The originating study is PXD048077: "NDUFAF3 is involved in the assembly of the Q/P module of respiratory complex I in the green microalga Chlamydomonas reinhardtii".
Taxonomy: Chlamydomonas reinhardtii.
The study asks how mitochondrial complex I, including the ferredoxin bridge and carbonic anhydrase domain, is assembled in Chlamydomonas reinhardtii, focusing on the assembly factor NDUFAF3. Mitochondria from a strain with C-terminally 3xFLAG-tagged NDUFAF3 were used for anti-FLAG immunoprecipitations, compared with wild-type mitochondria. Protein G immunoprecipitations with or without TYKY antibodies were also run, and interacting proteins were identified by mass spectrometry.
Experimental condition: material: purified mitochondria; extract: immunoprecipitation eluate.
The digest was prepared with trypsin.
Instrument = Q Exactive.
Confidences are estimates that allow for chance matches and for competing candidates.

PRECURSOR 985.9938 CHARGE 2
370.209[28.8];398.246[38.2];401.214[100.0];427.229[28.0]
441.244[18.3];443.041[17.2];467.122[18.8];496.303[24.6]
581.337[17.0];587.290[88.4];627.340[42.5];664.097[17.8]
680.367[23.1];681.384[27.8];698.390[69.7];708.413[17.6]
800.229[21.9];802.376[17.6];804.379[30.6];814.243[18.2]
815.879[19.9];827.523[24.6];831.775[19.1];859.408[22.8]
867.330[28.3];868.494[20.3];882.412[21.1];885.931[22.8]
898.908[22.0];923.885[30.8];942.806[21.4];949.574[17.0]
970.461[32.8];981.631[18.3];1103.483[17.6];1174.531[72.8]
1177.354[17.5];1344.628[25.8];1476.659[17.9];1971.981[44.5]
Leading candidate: AAVVGAGTAVADWSQWPER (99%)
Mods: none | Chemical formula: C88H131N25O27 | Calculated monoisotopic mass: 1969.9646 Da | Explained intensity: 48% | Cleavages seen: 9 of 18 | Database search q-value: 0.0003 | Protein: MICOS complex subunit MIC60 (CHLRE_08g358950v5, A0A2K3DGB1) | Protein's organism: Chlamydomonas reinhardtii | Observed mass: 1969.973 Da | Order not shown by the fragments: A1-V4, A6-T8, D12-W13, S14-Q15, P17-R19
Interpreted peaks:
y3 401.214
y4 587.290
y6 802.376
y8 1103.483
y9 1174.531
y11 1344.628
y15++ 815.879
b5 398.246
b8 627.340
b9 698.390
b11 868.494
y7-H2O 970.461
b9-H2O 680.367